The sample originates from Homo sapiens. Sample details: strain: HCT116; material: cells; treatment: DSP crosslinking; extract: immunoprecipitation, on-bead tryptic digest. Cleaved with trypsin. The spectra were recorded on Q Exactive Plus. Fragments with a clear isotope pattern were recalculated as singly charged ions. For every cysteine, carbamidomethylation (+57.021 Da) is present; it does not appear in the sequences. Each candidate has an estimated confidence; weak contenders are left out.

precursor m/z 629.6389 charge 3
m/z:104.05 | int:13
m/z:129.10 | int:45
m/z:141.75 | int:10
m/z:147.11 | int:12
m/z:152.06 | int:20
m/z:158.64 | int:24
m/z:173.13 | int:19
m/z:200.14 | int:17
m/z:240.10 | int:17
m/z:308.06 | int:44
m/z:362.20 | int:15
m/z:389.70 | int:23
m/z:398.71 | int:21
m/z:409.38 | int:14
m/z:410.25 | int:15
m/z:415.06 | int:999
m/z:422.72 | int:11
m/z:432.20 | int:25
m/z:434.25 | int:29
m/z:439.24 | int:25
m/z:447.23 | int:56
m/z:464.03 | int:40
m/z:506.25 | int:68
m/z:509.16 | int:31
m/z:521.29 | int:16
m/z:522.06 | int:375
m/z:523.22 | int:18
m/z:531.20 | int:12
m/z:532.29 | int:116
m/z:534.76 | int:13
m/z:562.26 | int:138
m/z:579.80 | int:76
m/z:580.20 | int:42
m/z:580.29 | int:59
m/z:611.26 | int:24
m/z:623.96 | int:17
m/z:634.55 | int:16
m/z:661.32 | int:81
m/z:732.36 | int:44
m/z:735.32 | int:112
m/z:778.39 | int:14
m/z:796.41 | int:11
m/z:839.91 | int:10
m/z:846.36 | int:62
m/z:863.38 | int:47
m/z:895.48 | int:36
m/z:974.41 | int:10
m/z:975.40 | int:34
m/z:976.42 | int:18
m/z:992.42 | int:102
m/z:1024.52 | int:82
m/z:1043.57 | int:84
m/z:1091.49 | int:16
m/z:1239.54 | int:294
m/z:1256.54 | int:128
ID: AKHNLMTVEQNN[Deamidated]GSSQK [good]; else AKHNLMTVEQN[Deamidated]NGSSQK [speculative]
Localization is not certain.
Calculated monoisotopic mass: 1885.8952 Da; Intensity explained: 22%; Source protein: Serine/threonine-protein kinase PRP4 homolog (PRP4K, Q13523); Location: 609-625; Taxon: Homo sapiens; Observed mass: 1885.895 Da
What each peak is for the first candidate:
m/z:104.05 | int:13 | annotation:imm. M
m/z:129.10 | int:45 | annotation:y1-H2O
m/z:141.75 | int:10 | annotation:none
m/z:147.11 | int:12 | annotation:y1
m/z:152.06 | int:20 | annotation:none
m/z:158.64 | int:24 | annotation:none
m/z:173.13 | int:19 | annotation:none
m/z:200.14 | int:17 | annotation:b2
m/z:240.10 | int:17 | annotation:none
m/z:308.06 | int:44 | annotation:none
m/z:362.20 | int:15 | annotation:y3
m/z:389.70 | int:23 | annotation:b7-H2O²⁺
m/z:398.71 | int:21 | annotation:b7²⁺
m/z:409.38 | int:14 | annotation:none
m/z:410.25 | int:15 | annotation:none
m/z:415.06 | int:999 | annotation:none
m/z:422.72 | int:11 | annotation:none
m/z:432.20 | int:25 | annotation:y8²⁺
m/z:434.25 | int:29 | annotation:none
m/z:439.24 | int:25 | annotation:b8-H2O²⁺
m/z:447.23 | int:56 | annotation:none
m/z:464.03 | int:40 | annotation:none
m/z:506.25 | int:68 | annotation:y5
m/z:509.16 | int:31 | annotation:none
m/z:521.29 | int:16 | annotation:none
m/z:522.06 | int:375 | annotation:none
m/z:523.22 | int:18 | annotation:none
m/z:531.20 | int:12 | annotation:none
m/z:532.29 | int:116 | annotation:none
m/z:534.76 | int:13 | annotation:none
m/z:562.26 | int:138 | annotation:none
m/z:579.80 | int:76 | annotation:none
m/z:580.20 | int:42 | annotation:none
m/z:580.29 | int:59 | annotation:none
m/z:611.26 | int:24 | annotation:none
m/z:623.96 | int:17 | annotation:parent-NH3³⁺
m/z:634.55 | int:16 | annotation:none
m/z:661.32 | int:81 | annotation:none
m/z:732.36 | int:44 | annotation:none
m/z:735.32 | int:112 | annotation:y7
m/z:778.39 | int:14 | annotation:b7-H2O
m/z:796.41 | int:11 | annotation:b7
m/z:839.91 | int:10 | annotation:none
m/z:846.36 | int:62 | annotation:y8-NH3
m/z:863.38 | int:47 | annotation:y8
m/z:895.48 | int:36 | annotation:b8
m/z:974.41 | int:10 | annotation:y9-H2O
m/z:975.40 | int:34 | annotation:y9-NH3
m/z:976.42 | int:18 | annotation:none
m/z:992.42 | int:102 | annotation:y9
m/z:1024.52 | int:82 | annotation:b9
m/z:1043.57 | int:84 | annotation:none
m/z:1091.49 | int:16 | annotation:y10
m/z:1239.54 | int:294 | annotation:none
m/z:1256.54 | int:128 | annotation:none